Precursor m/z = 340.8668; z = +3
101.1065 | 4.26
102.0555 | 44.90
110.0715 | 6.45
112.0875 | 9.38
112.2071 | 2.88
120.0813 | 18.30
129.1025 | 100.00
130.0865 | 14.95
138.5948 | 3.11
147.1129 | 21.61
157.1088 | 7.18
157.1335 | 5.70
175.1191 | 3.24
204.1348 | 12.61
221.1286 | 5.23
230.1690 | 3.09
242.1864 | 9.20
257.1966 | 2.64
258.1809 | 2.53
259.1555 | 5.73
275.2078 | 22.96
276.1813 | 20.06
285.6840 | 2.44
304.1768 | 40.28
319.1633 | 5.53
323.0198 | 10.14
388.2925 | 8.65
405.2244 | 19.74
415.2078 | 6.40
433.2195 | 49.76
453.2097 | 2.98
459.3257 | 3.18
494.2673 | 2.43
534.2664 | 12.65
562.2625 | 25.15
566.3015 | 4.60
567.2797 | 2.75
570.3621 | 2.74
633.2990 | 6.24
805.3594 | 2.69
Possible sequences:
#1 RFEEALKK 0.99
Calculated monoisotopic mass: 1019.5764 Da | Precursor mass error: +2.1 ppm | Cleavages seen: 6 of 7 | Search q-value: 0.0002 | Order not shown by the fragments: R1-F2
Matched peaks:
101.1065 imm. K
102.0555 imm. E
112.0875 imm. R-NH3
120.0813 imm. F
129.1025 y1-H2O
130.0865 y1-NH3
147.1129 y1
230.1690 y4²⁺
242.1864 internal LK
257.1966 y2-H2O
258.1809 y2-NH3
275.2078 y2
276.1813 a2
285.6840 y5-H2O²⁺
304.1768 b2
388.2925 y3
405.2244 a3
415.2078 b3-H2O
433.2195 b3
459.3257 y4
534.2664 a4
562.2625 b4
570.3621 y5-H2O
633.2990 b5

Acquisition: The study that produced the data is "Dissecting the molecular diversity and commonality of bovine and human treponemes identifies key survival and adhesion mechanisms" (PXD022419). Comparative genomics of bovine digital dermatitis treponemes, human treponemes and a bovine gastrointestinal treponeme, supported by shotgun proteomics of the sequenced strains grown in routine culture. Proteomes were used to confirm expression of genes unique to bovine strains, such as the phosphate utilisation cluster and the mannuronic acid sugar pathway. Conditions of this sample: organism: Treponema pedis; material: cell pellet. Proteins were subjected to digestion with trypsin. Measurements were performed with Q Exactive as the instrument.